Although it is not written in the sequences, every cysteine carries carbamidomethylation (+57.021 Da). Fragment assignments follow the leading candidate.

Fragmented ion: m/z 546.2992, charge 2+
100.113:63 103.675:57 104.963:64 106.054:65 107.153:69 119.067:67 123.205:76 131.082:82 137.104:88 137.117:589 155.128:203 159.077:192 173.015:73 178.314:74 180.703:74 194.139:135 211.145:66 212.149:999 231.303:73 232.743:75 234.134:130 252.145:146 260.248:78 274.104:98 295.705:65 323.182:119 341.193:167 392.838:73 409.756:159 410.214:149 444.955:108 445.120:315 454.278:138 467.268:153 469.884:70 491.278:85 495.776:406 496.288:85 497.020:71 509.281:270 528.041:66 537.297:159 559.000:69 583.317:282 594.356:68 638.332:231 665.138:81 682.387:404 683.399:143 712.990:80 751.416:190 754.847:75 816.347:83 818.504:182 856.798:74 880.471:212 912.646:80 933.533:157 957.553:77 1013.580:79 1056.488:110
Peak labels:
y1 155.128
y2 212.149
y3 341.193
y4 454.278
y5 583.317
y6 682.387
y7 818.504
y7++ 409.756
y8 933.533
y8++ 467.268
y9++ 495.776
b2 159.077
b3 274.104
b4 410.214
b5 509.281
b6 638.332
b7 751.416
b8 880.471
y1-H2O 137.117
y2-H2O 194.139
y3-H2O 323.182
b5-H2O 491.278
a2 131.082
parent-H2O++ 537.297
internal DK[Label:13C(6)15N(2)] 252.145
y6 isotope 683.399
Best candidate: TGDK[Label:13C(6)15N(2)]VELEGK[Label:13C(6)15N(2)]
How sure: 99%
Alternative assignments: n/a
Mods: a heavy SILAC label on K4 and a heavy SILAC label on K10
Theoretical neutral mass: 1090.5841 Da
Explained intensity: 67%
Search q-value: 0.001
From protein: Integration host factor subunit beta (ihfB, P0A6Y3)
Organism: Escherichia coli
Precursor neutral mass: 1090.584 Da

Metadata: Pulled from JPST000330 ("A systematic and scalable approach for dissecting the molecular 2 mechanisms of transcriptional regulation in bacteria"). The sample was prepared from Escherichia coli. Protease: trypsin. Mass spectrometer: LTQ Orbitrap Elite. Fragmentation method: HCD.